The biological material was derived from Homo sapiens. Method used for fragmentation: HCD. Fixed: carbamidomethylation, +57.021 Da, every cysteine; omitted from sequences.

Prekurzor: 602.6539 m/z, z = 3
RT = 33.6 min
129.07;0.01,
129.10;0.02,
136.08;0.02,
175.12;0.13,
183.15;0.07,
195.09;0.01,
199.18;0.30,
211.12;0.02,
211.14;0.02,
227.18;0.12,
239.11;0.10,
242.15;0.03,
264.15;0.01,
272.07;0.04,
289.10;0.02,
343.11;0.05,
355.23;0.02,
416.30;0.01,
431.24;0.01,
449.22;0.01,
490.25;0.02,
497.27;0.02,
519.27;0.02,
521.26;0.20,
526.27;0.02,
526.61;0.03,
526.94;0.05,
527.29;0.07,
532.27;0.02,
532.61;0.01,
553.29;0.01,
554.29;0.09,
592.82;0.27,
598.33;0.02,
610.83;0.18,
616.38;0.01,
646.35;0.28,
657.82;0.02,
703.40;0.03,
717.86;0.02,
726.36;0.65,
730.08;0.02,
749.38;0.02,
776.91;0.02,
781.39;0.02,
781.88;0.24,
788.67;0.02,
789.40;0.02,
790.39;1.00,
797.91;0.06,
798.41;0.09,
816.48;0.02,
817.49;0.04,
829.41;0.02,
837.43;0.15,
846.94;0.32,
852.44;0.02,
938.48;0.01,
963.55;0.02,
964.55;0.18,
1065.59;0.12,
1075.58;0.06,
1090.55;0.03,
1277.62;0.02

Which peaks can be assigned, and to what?
175.12 is y1, 837.43 is y7, 497.27 is y8(2+), 554.29 is y9(2+), 610.83 is y10(2+), 646.35 is y11(2+), 726.36 is y12(2+), 790.39 is y13(2+), 846.94 is y14(2+), 227.18 is b2, 355.23 is b3, 1090.55 is y9-NH3, 781.39 is y13-H2O(2+), 781.88 is y13-NH3(2+), 199.18 is a2, 242.15 is int. LQ, 289.10 is int. QC

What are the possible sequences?
ILQCALNRPAFFAER 99%